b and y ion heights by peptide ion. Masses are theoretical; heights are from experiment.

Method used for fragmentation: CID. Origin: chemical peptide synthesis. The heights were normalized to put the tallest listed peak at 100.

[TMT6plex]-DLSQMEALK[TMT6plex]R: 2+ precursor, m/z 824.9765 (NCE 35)
- 345.197 / 18 "b1"
- 458.281 / 7 "b2"
- 532.377 / 5 "y2"
- 545.313 / 6 "b3"
- 552.823 / 2 "y7^2+"
- 596.339 / 6 "y8^2+"
- 645.461 / 1 "y3"
- 652.882 / 100 "y9^2+"
- 673.372 / 10 "b4"
- 716.498 / 25 "y4"
- 737.921 / 29 "b9^2+"
- 804.412 / 9 "b5"
- 845.541 / 5 "y5"
- 933.455 / 26 "b6"
- 976.581 / 10 "y6"
- 1004.492 / 5 "b7"
- 1104.640 / 4 "y7"
- 1117.576 / 5 "b8"
- 1191.672 / 16 "y8"
- 1304.756 / 16 "y9"
- 1474.834 / 11 "b9"

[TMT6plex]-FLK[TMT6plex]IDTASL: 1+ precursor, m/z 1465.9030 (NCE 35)
- 490.323 / 2 "b2"
- 847.581 / 35 "b3"
- 960.665 / 23 "b4"
- 976.588 / 7 "y7"
- 1075.692 / 100 "b5"
- 1089.672 / 9 "y8"
- 1176.739 / 20 "b6"
- 1247.776 / 42 "b7"
- 1334.808 / 21 "b8"

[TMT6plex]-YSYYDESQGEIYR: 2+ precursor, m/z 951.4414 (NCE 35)
- 338.182 / 2 "y2"
- 393.234 / 12 "b1"
- 451.266 / 10 "y3"
- 480.266 / 10 "b2"
- 580.309 / 8 "y4"
- 637.330 / 9 "y5"
- 643.329 / 17 "b3"
- 765.389 / 6 "y6"
- 806.392 / 32 "b4"
- 852.421 / 28 "y7"
- 921.419 / 100 "b5"
- 981.464 / 83 "y8"
- 1050.462 / 20 "b6"
- 1096.491 / 16 "y9"
- 1137.494 / 5 "b7"
- 1259.554 / 23 "y10"
- 1265.552 / 12 "b8"
- 1322.574 / 4 "b9"
- 1422.617 / 10 "y11"
- 1451.616 / 25 "b10"
- 1509.649 / 30 "y12"
- 1564.700 / 11 "b11"
- 1727.764 / 10 "b12"

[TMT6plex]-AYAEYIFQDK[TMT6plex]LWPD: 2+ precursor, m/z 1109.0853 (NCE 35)
- 464.271 / 2 "b2"
- 535.308 / 1 "b3"
- 664.350 / 6 "b4"
- 777.414 / 2 "y10^2+"
- 827.414 / 6 "b5"
- 844.458 / 21 "b10^2+"
- 877.454 / 5 "y12^2+"
- 887.519 / 13 "y5"
- 901.000 / 36 "b11^2+"
- 940.498 / 5 "b6"
- 958.985 / 4 "y13^2+"
- 994.040 / 100 "b12^2+"
- 1002.546 / 3 "y6"
- 1042.567 / 17 "b13^2+"
- 1087.566 / 10 "b7"
- 1130.604 / 1 "y7"
- 1215.625 / 1 "b8"
- 1277.673 / 3 "y8"
- 1330.652 / 11 "b9"
- 1390.757 / 4 "y9"
- 1553.820 / 3 "y10"
- 1682.863 / 1 "y11"
- 1800.994 / 1 "b11"

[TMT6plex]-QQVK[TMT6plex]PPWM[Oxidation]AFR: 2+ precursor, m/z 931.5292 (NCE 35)
- 322.187 / 1 "y2"
- 358.229 / 9 "b1"
- 393.224 / 3 "y3"
- 486.287 / 19 "b2"
- 540.260 / 3 "y4"
- 585.356 / 20 "b3"
- 639.355 / 2 "y8^2+"
- 661.903 / 6 "b7^2+"
- 688.889 / 2 "y9^2+"
- 735.421 / 5 "b8^2+"
- 752.918 / 9 "y10^2+"
- 770.939 / 2 "b9^2+"
- 823.392 / 4 "y6"
- 844.473 / 6 "b10^2+"
- 920.445 / 36 "y7"
- 942.614 / 100 "b4"
- 1039.666 / 3 "b5"
- 1136.719 / 1 "b6"
- 1277.703 / 18 "y8"
- 1322.798 / 5 "b7"
- 1376.771 / 7 "y9"
- 1469.834 / 2 "b8"
- 1504.830 / 10 "y10"
- 1540.871 / 1 "b9"
- 1687.939 / 8 "b10"

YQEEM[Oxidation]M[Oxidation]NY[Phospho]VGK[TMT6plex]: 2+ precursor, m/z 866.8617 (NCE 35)
- 292.129 / 8 "b2"
- 376.276 / 32 "y1"
- 421.172 / 9 "b3"
- 433.297 / 100 "y2"
- 445.223 / 3 "y5^2+"
- 518.740 / 6 "y6^2+"
- 532.366 / 91 "y3"
- 550.214 / 12 "b4"
- 592.258 / 18 "y7^2+"
- 656.779 / 5 "y8^2+"
- 697.250 / 10 "b5"
- 721.301 / 25 "y9^2+"
- 775.395 / 35 "y4"
- 785.330 / 12 "y10^2+"
- 844.285 / 24 "b6"
- 889.438 / 35 "y5"
- 958.328 / 6 "b7"
- 1036.474 / 30 "y6"
- 1183.509 / 42 "y7"
- 1201.358 / 22 "b8"
- 1300.426 / 29 "b9"
- 1312.552 / 8 "y8"
- 1357.448 / 7 "b10"
- 1441.594 / 6 "y9"

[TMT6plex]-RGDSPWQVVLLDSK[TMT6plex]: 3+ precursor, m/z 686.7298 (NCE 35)
- 279.664 / 5 "b3^2+"
- 376.276 / 6 "y1"
- 463.308 / 36 "y2"
- 464.746 / 9 "b6^2+"
- 528.775 / 20 "b7^2+"
- 558.320 / 7 "b3"
- 578.335 / 100 "y3"
- 627.843 / 74 "b9^2+"
- 645.352 / 1 "b4"
- 691.419 / 11 "y4"
- 740.927 / 39 "b11^2+"
- 742.405 / 6 "b5"
- 750.935 / 1 "y11^2+"
- 798.441 / 33 "b12^2+"
- 804.503 / 27 "y5"
- 841.957 / 10 "b13^2+"
- 903.571 / 9 "y6"
- 928.484 / 2 "b6"
- 1002.640 / 3 "y7"
- 1056.542 / 2 "b7"
- 1155.611 / 3 "b8"
- 1254.679 / 2 "b9"
- 1500.862 / 2 "y11"

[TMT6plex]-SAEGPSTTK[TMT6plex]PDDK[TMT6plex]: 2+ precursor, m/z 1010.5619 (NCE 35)
- 317.202 / 4 "b1"
- 376.276 / 57 "y1"
- 388.239 / 6 "b2"
- 491.303 / 46 "y2"
- 517.282 / 32 "b3"
- 574.303 / 12 "b4"
- 606.330 / 1 "y3"
- 631.871 / 2 "y7^2+"
- 659.374 / 8 "b9^2+"
- 671.356 / 2 "b5"
- 703.382 / 45 "y4"
- 707.901 / 1 "b10^2+"
- 723.914 / 5 "y9^2+"
- 752.425 / 37 "y10^2+"
- 758.388 / 7 "b6"
- 765.414 / 59 "b11^2+"
- 816.946 / 3 "y11^2+"
- 822.928 / 100 "b12^2+"
- 852.464 / 9 "y12^2+"
- 859.436 / 5 "b7"
- 960.484 / 6 "b8"
- 1060.640 / 13 "y5"
- 1161.688 / 14 "y6"
- 1262.736 / 5 "y7"
- 1317.741 / 37 "b9"
- 1349.768 / 2 "y8"
- 1414.794 / 2 "b10"
- 1446.820 / 9 "y9"
- 1503.842 / 24 "y10"
- 1529.821 / 39 "b11"
- 1632.885 / 3 "y11"
- 1644.848 / 47 "b12"
- 1703.922 / 3 "y12"